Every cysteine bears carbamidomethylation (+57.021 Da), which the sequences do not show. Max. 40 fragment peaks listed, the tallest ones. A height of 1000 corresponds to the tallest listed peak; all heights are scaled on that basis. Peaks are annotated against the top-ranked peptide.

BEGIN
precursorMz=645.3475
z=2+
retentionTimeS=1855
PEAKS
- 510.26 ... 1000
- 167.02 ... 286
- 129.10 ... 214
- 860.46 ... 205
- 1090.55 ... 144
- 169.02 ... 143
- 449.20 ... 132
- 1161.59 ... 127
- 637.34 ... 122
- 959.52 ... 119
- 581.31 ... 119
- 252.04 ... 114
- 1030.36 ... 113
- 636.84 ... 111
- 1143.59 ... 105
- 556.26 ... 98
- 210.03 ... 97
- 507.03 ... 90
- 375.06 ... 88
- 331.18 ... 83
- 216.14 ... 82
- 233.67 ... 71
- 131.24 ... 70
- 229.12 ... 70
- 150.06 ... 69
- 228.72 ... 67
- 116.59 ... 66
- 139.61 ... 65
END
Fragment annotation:
129.10: y1-H2O
331.18: b3
581.31: y10²⁺
636.84: precursor-NH3²⁺
637.34: precursor-NH3²⁺ M+1
860.46: y7
959.52: y8
1090.55: y9
1143.59: b10
1161.59: y10
Sequence: KAMVNKDDIQK
Confidence: 99%
Other candidates: none in contention
Mods: none; Molecular formula: C54H96N16O18S; Matched intensity: 33%; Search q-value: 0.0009; Species: Homo sapiens; Observed mass: 1288.680 Da

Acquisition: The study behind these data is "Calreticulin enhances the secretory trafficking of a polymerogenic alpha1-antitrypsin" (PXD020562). Biological source: Homo sapiens. Cleavage enzyme: trypsin. Precursors were fragmented using HCD.